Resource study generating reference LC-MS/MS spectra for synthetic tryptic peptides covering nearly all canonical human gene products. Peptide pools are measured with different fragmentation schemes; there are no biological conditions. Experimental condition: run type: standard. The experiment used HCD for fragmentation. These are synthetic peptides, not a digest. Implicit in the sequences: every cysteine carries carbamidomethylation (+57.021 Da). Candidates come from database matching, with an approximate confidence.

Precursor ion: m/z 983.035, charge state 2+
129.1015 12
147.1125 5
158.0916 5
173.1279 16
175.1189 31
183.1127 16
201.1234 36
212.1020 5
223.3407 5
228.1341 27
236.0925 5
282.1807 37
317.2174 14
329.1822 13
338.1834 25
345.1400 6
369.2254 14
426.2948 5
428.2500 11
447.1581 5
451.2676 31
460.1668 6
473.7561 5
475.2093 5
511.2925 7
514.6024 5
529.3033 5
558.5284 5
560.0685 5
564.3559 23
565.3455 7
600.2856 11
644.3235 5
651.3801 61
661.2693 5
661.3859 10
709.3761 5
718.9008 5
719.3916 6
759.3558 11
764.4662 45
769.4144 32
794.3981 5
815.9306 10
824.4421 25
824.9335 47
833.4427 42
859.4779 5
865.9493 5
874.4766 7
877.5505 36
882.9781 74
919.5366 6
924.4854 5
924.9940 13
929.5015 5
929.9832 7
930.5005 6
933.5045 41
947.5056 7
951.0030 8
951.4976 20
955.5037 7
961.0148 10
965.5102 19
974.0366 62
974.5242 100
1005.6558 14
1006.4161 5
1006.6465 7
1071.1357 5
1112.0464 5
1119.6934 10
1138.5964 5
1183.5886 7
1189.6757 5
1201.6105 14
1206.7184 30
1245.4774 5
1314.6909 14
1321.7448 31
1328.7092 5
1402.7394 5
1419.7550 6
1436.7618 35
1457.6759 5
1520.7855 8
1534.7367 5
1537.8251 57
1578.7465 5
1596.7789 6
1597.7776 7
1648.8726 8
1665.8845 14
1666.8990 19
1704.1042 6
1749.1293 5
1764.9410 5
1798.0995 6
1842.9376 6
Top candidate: VTVQTDDSNKLLSLLYR
Assignment confidence: 99%
Other contenders: none in contention
Mods: none
Molecular formula: C86H145N23O29
Theoretical neutral mass: 1964.0579 Da
Explained intensity: 78%
Bonds covered: 16 of 16
Residues whose order the peaks leave open: none
Identified fragments:
  175.12 y1
  338.18 y2
  451.27 y3
  564.36 y4
  651.38 y5
  764.47 y6
  877.55 y7
  1005.66 y8
  1119.69 y9
  1206.72 y10
  1321.74 y11
  661.39 y11++
  1436.76 y12
  718.90 y12++
  1537.83 y13
  769.41 y13++
  1665.88 y14
  833.44 y14++
  1764.94 y15
  882.98 y15++
  933.50 y16++
  201.12 b2
  428.25 b4
  529.30 b5
  644.32 b6
  759.36 b7
  1201.61 b11
  1314.69 b12
  158.09 y1-NH3
  1189.68 y10-NH3
  1419.76 y12-NH3
  1520.79 y13-NH3
  1648.87 y14-NH3
  824.44 y14-H2O++
  824.93 y14-NH3++
  874.48 y15-NH3++
  924.49 y16-H2O++
  924.99 y16-NH3++
  183.11 b2-H2O
  282.18 b3-H2O
  511.29 b5-H2O
  1183.59 b11-H2O
  173.13 a2
  974.04 precursor-H2O++
  974.52 precursor-NH3++
  228.13 int(VQ)
  329.18 int(TVQ)
  345.14 int(QTD)
  460.17 int(QTDD)
  1666.90 y14 M+1